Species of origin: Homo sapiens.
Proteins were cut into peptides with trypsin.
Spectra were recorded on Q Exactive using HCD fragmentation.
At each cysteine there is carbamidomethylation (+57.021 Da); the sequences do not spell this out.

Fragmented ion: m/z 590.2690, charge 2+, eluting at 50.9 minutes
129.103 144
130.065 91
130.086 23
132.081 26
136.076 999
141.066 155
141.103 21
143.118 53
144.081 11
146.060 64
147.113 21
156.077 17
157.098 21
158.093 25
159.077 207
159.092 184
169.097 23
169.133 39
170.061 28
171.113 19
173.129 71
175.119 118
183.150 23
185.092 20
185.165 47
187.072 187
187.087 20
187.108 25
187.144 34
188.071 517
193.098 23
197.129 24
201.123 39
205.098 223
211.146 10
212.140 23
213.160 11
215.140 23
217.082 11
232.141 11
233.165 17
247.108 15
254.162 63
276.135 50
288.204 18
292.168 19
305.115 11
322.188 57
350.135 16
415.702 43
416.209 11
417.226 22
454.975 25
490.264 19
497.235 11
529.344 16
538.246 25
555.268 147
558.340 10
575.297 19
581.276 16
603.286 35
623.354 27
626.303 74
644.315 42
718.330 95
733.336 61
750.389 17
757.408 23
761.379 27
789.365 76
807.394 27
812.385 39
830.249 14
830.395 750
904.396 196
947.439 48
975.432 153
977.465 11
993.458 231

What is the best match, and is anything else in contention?
#1 GEYPRWDAW (confidence 0.99)

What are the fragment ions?
136.076 -> imm Y, 830.395 -> y6, 993.458 -> y7, 205.098 -> y1, 159.077 -> a2, 904.396 -> b7, 187.072 -> b2, 159.092 -> imm W, 975.432 -> b8, 555.268 -> internal PRWD, 789.365 -> b6, 626.303 -> internal PRWDA, 254.162 -> internal PR, 733.336 -> y5, 276.135 -> y2, 947.439 -> a8, 415.702 -> y6²⁺, 812.385 -> y6-H2O, 603.286 -> b5, 761.379 -> a6, 417.226 -> internal YPR, 187.087 -> y1-H2O, 575.297 -> a5, 350.135 -> b3, 497.235 -> y7²⁺

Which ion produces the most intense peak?
Ion: imm Y. m/z: 136.076. Corresponds to the immonium ion of tyrosine.

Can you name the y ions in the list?
y1, y2, y5, y6 and y7.

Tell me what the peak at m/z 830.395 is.
m/z 830.395 = y6; the last 6 residues (PRWDAW), charge 1+.